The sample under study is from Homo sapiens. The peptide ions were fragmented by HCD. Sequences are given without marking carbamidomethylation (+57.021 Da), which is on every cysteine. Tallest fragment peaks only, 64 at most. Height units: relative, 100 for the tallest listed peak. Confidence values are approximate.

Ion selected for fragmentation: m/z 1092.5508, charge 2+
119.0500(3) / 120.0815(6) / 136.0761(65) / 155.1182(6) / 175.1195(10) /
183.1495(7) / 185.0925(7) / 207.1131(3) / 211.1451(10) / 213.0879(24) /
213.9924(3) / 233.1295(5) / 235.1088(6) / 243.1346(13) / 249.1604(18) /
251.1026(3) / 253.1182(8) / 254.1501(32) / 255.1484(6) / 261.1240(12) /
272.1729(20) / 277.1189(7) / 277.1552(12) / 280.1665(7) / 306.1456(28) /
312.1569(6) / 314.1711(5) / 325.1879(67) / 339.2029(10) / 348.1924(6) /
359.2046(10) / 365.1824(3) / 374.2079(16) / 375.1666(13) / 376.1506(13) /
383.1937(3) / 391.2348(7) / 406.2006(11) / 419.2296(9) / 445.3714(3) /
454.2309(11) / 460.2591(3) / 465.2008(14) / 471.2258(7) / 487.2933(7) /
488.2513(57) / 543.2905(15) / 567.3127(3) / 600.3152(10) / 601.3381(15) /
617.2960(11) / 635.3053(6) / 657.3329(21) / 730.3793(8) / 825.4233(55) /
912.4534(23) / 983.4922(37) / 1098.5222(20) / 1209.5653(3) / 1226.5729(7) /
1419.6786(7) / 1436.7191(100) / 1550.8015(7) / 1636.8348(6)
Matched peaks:
1436.7191,y15
136.0761,Y immonium
825.4233,y9
983.4922,y11
306.1456,b3
912.4534,y10
657.3329,y7
1098.5222,y12
272.1729,y2
249.1604,internal YL-CO
543.2905,y5
243.1346,internal LE
277.1552,internal YL
406.2006,internal YLE
617.2960,b6-H2O
454.2309,internal PLQD
211.1451,internal LP
175.1195,y1
600.3152,y6
359.2046,y3
339.2029,internal PLQ
419.2296,b4
730.3793,b7-H2O
391.2348,a4
185.0925,internal SP
1226.5729,y13
1419.6786,y15-NH3
183.1495,internal LP-CO
635.3053,b6
1636.8348,y17
235.1088,internal AY
348.1924,internal AYL
255.1484,y2-NH3
207.1131,internal AY-CO
Candidate peptides:
1) AAYLESLPLQDASPAGGPSSPR, almost certain
Modifications: none; Formula: C95H150N26O33; Precursor error: +0.5 ppm; Backbone bonds with an ion: 16 of 21; Protein match: Tumor necrosis factor receptor superfamily member 8 (TNFRSF8, P28908); Position in protein: 477-498; Organism: Homo sapiens; Precursor neutral mass: 2183.087 Da; Order not shown by the fragments: A1-Y3, P8-L9, P14-A15, P18-S19